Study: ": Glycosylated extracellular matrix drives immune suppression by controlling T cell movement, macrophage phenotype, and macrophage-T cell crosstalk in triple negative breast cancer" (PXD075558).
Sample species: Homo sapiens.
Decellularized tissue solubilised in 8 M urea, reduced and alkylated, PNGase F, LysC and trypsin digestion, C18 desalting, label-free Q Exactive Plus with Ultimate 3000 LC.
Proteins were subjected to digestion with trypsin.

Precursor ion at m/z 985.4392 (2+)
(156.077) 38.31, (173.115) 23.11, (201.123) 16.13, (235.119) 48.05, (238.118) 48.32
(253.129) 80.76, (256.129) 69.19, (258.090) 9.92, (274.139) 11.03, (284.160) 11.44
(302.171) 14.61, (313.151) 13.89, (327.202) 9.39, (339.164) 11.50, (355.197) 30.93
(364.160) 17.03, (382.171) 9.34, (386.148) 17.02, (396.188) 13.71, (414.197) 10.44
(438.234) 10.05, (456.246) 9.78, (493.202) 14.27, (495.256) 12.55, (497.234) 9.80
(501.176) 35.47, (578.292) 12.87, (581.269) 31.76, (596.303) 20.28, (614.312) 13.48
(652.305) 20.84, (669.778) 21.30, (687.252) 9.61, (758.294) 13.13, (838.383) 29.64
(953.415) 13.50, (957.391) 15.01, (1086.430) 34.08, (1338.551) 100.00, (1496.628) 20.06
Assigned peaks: 156.077 = y1 +H; 253.129 = y2 +P; 382.171 = y3 +E; 581.269 = y5 +AQ; 652.305 = y6 +A; 838.383 = y7 +W; 953.415 = y8 +D; 1338.551 = y11 +PC[+57.0215]Q; 669.778 = y11^2+; 1496.628 = y13 +GT; 274.139 = b3 +ATT; 235.119 = y2-18; 364.160 = y3-18; 493.202 = y4-17; 256.129 = b3-18; 355.197 = b4-18; 456.246 = b5-18; 614.312 = b7-18; 201.123 = internal TV; 258.090 = internal PC[+57.0215]; 284.160 = internal TTV-18; 302.171 = internal TTV; 386.148 = internal PC[+57.0215]Q; 501.176 = internal PC[+57.0215]QD; 687.252 = internal PC[+57.0215]QDW; 758.294 = internal PC[+57.0215]QDWA
Sequence: ATTVTGTPC[+57.0215]QDWAAQEPH (prob. 0.99)
Elemental formula: C83H124N24O30S
Calculated mass: 1968.8636 Da
Bond coverage: 10 of 17
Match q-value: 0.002
Protein: Plasminogen (PLG, P00747)
Taxon: Homo sapiens
Precursor neutral mass: 1968.864 Da